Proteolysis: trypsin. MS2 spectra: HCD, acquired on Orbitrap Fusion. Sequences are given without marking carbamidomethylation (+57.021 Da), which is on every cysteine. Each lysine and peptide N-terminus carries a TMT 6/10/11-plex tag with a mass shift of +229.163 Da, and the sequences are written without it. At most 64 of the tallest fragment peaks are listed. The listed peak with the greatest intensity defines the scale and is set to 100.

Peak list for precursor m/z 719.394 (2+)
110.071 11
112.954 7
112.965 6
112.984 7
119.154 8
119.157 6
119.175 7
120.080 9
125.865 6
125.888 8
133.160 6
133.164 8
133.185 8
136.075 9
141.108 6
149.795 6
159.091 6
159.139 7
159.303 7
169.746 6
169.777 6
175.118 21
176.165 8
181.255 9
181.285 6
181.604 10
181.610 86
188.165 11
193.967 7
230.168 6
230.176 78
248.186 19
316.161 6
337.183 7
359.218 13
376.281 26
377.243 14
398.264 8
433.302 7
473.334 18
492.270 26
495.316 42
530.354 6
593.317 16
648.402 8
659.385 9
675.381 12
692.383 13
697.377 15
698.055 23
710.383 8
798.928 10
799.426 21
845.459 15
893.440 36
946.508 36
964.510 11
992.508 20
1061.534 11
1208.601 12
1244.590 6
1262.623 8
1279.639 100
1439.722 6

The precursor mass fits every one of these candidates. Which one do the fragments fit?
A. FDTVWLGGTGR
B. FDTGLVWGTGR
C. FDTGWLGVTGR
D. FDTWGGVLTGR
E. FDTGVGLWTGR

D, namely FDTWGGVLTGR.

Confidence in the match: 99%
Assigned peaks: b6+ 893.440, y9+ 946.508, b2+ 492.270, y1+ 175.118, b7+ 992.508, b3+ 593.317, y8+ 845.459, b1+ 377.243, a7+ 964.510, y10+ 1061.534, imm(F) 120.080, y7+ 659.385, precursor-H2O++ 710.383, y3-NH3+ 316.161, imm(W) 159.091